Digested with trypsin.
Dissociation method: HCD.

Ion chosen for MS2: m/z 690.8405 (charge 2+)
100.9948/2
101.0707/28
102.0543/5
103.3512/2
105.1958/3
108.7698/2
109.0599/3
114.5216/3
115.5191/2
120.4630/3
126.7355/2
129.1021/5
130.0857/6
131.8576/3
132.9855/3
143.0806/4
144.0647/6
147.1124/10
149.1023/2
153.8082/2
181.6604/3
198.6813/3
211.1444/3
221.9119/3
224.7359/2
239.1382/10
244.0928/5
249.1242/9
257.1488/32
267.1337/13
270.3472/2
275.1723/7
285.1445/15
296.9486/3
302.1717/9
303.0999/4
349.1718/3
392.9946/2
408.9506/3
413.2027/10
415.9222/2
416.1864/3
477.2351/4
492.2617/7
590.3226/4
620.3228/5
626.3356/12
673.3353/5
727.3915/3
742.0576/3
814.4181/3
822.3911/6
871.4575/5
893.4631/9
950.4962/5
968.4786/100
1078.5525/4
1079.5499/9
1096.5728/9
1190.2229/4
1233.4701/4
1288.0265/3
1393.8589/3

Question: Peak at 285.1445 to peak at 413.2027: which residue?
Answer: Here the gap is 128.0582, a match for glutamine (Q) with its residue mass of 128.0586.

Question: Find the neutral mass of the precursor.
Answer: 1379.666 Da; that is (m/z − 1.00728) times 2.

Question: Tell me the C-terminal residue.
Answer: Lysine, written K.

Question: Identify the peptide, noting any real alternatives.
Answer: [+42.0106]-ELQPGSHIQSDK
Confidence: 99%

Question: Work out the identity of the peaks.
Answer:
y1	147.11
y3	349.17
y4	477.24
y5	590.32
y9	968.48
b2	285.14
b3	413.20
y1-18	129.10
y1-17	130.09
b2-18	267.13
a1	144.06
a2	257.15
imm(Q)	101.07
imm(E)	102.05

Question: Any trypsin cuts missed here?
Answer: None.

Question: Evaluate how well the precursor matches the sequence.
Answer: Since the calculated m/z is 690.8413, the error works out to -1.2 ppm.

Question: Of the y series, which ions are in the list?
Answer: y1, y3, y4, y5 and y9.